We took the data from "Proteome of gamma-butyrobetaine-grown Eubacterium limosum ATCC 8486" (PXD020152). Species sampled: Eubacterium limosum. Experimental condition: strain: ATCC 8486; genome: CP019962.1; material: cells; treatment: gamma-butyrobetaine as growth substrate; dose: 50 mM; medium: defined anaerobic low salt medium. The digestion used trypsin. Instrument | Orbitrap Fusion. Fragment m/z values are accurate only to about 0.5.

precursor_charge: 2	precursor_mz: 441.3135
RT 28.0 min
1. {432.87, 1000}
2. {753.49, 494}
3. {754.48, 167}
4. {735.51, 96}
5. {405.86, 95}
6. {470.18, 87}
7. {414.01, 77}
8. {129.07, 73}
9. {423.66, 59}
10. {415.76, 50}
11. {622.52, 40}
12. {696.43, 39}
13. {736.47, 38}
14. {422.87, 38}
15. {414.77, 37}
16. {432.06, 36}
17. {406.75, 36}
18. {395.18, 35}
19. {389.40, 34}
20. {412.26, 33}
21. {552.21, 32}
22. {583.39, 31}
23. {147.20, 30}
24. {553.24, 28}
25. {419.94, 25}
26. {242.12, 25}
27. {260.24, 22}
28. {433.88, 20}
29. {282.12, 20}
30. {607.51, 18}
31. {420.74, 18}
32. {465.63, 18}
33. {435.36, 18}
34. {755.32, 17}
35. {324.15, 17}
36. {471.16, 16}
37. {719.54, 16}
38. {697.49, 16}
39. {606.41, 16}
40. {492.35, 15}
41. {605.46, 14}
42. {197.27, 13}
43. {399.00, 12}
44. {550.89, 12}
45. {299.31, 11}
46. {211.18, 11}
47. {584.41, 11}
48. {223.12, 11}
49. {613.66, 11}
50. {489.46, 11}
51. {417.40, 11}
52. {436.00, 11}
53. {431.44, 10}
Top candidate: KGILPILK - high, 99%
Modifications: none | Calculated mass: 880.6110 Da | Share of listed intensity explained: 39% | Backbone bonds with an ion: 6 of 7 | Observed mass: 880.612 Da
Ion assignments:
129.07 → y(1)-H2O
147.20 → y(1)
242.12 → y(2)-H2O
260.24 → y(2)
395.18 → b(4)-NH3
412.26 → b(4)
470.18 → y(4)
471.16 → y(4) iso1
583.39 → y(5)
584.41 → y(5) iso1
622.52 → b(6)
696.43 → y(6)
697.49 → y(6) iso1
735.51 → b(7)
753.49 → y(7)
754.48 → y(7) iso1